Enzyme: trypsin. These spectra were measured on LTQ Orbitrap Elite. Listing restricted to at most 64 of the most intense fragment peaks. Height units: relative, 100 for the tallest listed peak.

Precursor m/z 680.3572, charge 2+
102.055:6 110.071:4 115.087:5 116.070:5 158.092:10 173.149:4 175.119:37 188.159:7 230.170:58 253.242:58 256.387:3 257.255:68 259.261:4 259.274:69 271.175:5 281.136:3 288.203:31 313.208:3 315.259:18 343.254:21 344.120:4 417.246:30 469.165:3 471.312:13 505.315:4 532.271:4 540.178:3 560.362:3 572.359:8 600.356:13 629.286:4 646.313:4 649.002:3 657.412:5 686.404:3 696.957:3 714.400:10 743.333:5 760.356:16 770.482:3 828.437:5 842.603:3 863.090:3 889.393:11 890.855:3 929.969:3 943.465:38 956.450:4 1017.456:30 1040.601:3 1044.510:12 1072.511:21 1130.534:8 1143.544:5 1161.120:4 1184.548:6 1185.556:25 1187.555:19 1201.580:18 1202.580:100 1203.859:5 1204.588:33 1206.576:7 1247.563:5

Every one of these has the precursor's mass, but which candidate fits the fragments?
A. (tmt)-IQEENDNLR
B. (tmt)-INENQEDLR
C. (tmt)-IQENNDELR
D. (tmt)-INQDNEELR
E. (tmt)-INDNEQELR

Answer: C ((tmt)-IQENNDELR). b and y ions matched to peaks: 9 for A, 7 for B, 15 for C, 7 for D and 7 for E.

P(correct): 99%
Fragment matches:
| m/z | ion |
|---|---|
| 102.055 | imm. E |
| 158.092 | y1-NH3 |
| 175.119 | y1 |
| 230.170 | intact tag |
| 271.175 | y2-NH3 |
| 288.203 | y2 |
| 315.259 | a1 |
| 343.254 | b1 |
| 344.120 | internal NND |
| 417.246 | y3 |
| 471.312 | b2 |
| 532.271 | y4 |
| 572.359 | a3 |
| 600.356 | b3 |
| 629.286 | y5-NH3 |
| 646.313 | y5 |
| 686.404 | a4 |
| 714.400 | b4 |
| 743.333 | y6-NH3 |
| 760.356 | y6 |
| 828.437 | b5 |
| 889.393 | y7 |
| 943.465 | b6 |
| 1017.456 | y8 |
| 1044.510 | a7 |
| 1072.511 | b7 |